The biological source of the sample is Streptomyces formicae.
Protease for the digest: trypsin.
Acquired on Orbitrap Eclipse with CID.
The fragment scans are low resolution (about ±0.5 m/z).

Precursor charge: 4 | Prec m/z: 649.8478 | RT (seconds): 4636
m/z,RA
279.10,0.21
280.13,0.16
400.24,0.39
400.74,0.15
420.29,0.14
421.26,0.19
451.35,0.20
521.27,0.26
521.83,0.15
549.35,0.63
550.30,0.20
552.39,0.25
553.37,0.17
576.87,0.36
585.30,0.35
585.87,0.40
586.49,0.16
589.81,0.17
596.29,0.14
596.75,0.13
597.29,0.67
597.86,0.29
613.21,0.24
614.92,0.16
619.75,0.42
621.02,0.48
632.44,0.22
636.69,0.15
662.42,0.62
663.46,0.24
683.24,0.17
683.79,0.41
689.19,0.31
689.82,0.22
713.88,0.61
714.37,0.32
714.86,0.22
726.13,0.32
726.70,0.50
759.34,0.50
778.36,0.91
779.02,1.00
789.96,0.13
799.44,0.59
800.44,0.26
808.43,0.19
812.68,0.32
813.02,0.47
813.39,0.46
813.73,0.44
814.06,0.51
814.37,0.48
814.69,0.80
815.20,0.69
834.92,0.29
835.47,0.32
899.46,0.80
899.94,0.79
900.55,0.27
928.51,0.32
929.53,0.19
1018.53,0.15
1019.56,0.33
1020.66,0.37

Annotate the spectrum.
420.29 → b1
421.26 → y3
521.27 → y8(2+) or b4(2+)
549.35 → y4
550.30 → y4 isotope
585.87 → y9(2+)
621.02 → b6(2+)
662.42 → y5
663.46 → y5 isotope
713.88 → b8(2+)
759.34 → b15(3+)
778.36 → b9(2+)
779.02 → y13(2+)
799.44 → y6
800.44 → y6 isotope
808.43 → b16(3+)
834.92 → b10(2+)
899.46 → b11(2+)
928.51 → y7
929.53 → y7 isotope

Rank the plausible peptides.
[TMTpro]-DK[TMTpro]GMEAGEELEHLQVFR
Chance of being right: 99%

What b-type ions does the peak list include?
b1, b6, b8, b9, b10, b11, b15 and b16.

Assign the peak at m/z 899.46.
m/z 899.46 corresponds to b11(2+), i.e. the first 11 residues (DKGMEAGEELE), charge 2+.

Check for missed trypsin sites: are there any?
1 (after K2).